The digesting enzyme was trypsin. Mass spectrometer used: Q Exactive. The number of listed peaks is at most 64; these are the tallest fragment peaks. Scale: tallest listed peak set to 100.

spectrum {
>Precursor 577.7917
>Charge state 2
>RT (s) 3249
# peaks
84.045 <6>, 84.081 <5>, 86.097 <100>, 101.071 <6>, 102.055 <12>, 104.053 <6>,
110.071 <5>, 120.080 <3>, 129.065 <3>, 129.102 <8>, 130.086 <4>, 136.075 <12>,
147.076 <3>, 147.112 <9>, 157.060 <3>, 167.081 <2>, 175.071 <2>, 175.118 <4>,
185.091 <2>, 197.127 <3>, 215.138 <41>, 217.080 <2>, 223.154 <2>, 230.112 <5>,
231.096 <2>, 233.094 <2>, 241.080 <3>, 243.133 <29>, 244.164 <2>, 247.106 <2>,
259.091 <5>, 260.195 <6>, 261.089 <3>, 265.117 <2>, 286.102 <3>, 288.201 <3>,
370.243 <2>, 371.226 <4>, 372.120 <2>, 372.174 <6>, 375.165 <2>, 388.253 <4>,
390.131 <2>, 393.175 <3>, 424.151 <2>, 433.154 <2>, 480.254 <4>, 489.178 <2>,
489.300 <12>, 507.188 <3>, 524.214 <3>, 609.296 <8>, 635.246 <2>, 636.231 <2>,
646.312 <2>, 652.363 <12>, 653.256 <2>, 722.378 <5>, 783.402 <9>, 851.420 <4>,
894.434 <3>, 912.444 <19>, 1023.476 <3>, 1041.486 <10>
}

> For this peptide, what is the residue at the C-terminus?
K = lysine.

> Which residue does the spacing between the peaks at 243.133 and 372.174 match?
Measured gap 129.041 versus residue mass 129.043: a match to glutamate (E).

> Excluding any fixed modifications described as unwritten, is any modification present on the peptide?
None to report.

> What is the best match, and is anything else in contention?
1) IEEMYTQIK - 99%

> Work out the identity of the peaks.
y1 147.112
y2 260.195
y3 388.253
y4 489.300
y5 652.363
y6 783.402
y7 912.444
y8 1041.486
b2 243.133
b3 372.174
y1-H2O 129.102
y1-NH3 130.086
y3-H2O 370.243
y3-NH3 371.226
y7-H2O 894.434
y8-H2O 1023.476
a2 215.138
internal TQ 230.112
internal EE-CO 231.096
internal EM-CO 233.094
internal EE-H2O 241.080
internal YT-H2O 247.106
internal EE 259.091
internal EM 261.089
internal YT 265.117
internal EEM-H2O 372.120
internal YTQ-H2O 375.165
internal EEM 390.131
internal YTQ 393.175
internal EMY 424.151
internal MYTQ 524.214
imm. E-H2O 84.045
imm. K-NH3 84.081
imm. L/I 86.097
imm. Q 101.071
imm. E 102.055
imm. M 104.053
imm. Y 136.075

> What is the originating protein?
Apolipoprotein A-I (apoa1, O42175), residues 70 to 78; it is shared, with other genes numbering 1.

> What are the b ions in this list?
b2 and b3.

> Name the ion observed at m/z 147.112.
The m/z 147.112 peak is y1, meaning the last residue (K), charge 1+.

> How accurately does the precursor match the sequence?
Calculation gives m/z 577.7917, hence an error of -0.1 ppm.